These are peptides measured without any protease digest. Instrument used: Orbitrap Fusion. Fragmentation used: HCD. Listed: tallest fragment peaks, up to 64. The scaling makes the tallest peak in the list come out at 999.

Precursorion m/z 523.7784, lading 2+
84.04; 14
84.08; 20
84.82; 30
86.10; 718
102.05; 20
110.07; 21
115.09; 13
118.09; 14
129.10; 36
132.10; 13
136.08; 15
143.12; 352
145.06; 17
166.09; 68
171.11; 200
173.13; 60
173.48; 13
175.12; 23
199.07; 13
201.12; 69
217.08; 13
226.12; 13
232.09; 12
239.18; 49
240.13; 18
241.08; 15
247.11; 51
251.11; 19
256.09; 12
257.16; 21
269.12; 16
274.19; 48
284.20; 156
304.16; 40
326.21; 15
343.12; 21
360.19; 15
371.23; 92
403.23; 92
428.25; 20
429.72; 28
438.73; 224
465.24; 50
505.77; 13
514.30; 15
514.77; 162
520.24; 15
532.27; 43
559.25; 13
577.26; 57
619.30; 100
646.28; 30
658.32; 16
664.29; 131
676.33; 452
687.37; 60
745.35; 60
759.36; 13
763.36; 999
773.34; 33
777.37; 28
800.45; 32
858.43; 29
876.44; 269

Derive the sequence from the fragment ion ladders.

The neutral mass is 1045.542 Da for the 2+ precursor at m/z 523.7784.

y ions, from the C-terminus, starting at water plus a proton (19.018):
y1 118.09: +99.07 = V
y2 274.19: +156.10 = R
y3 403.23: +129.04 = E
y4 532.27: +129.04 = E
y5 619.30: +87.03 = S
y6 676.33: +57.03 = G
y7 763.36: +87.03 = S
y8 876.44: +113.08 = L/I
Final y -> MH+: 170.11 = a gap that may be A + V, or G + L/I (this step gives no order)

b series, N-terminal residue first, counted from a proton (1.007):
b2 171.11: +170.10 = a gap that may be A + V, or G + L/I (this step gives no order)
b3 284.20: +113.09 = L/I
b4 371.23: +87.03 = S
b5 428.25: +57.02 = G

What the steps support is <170.10>LSGSEERV; they leave the rest open. L stands for leucine or isoleucine, which have the same mass.

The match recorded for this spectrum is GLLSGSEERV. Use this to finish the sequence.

Gap 170.10 -> GL (170.106)
Peptide mass: 1045.540 Da (calculated).

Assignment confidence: 0.99
Marked peaks: 84.04 E-H2O immonium | 86.10 L/I immonium | 102.05 E immonium | 118.09 y1 | 143.12 a2 | 145.06 internal SG | 171.11 b2 | 173.13 internal LS-CO | 199.07 internal SE-H2O | 201.12 internal LS | 217.08 internal SE | 232.09 internal SGS | 257.16 y2-NH3 | 274.19 y2 | 284.20 b3 | 371.23 b4 | 403.23 y3 | 428.25 b5 | 429.72 y8-H2O^2+ | 438.73 y8^2+ | 465.24 b9^2+ | 514.77 prec-H2O^2+ | 532.27 y4 | 619.30 y5 | 658.32 y6-H2O | 676.33 y6 | 745.35 y7-H2O | 763.36 y7 | 858.43 y8-H2O | 876.44 y8